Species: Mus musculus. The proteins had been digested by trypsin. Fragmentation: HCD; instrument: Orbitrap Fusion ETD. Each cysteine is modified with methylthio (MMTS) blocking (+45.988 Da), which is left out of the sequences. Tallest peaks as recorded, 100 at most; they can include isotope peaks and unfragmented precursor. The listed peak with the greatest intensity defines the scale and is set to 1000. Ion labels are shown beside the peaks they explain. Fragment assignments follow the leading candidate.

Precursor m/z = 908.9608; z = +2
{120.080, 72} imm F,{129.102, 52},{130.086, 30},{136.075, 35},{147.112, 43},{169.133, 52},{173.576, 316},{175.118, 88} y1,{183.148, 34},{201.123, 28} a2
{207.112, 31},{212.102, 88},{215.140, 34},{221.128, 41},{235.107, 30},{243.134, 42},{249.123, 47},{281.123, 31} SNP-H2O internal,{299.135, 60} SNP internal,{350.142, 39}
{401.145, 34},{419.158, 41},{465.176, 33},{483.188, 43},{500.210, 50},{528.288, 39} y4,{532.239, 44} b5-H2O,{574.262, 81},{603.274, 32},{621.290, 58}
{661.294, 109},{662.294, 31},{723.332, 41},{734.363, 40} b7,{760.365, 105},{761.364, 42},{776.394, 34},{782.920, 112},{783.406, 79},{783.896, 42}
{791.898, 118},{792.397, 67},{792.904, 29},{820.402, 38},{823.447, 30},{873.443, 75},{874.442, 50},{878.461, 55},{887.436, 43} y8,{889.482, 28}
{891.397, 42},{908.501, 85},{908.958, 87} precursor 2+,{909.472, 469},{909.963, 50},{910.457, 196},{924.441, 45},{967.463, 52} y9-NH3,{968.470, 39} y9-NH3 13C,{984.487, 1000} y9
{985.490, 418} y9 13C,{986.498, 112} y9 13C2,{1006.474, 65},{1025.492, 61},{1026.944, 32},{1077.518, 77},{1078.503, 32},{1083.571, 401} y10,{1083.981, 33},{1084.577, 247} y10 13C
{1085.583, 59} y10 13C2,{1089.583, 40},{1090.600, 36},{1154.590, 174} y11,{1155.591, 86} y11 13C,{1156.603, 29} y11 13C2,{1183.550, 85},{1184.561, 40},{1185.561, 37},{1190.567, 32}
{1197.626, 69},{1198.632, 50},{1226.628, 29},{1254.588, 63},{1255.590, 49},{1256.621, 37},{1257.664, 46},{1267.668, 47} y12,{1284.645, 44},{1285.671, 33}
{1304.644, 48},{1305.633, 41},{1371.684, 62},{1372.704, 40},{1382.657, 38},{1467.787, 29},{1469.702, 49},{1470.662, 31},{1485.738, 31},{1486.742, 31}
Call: IDFSSIAVPGTSNPQQR (confident)
Modified residues: none | Chemical formula: C78H125N23O27 | Explained intensity: 41% | Protein match: Protein DDI1 homolog 2 (Ddi2, A2ADY9) | Taxon: Mus musculus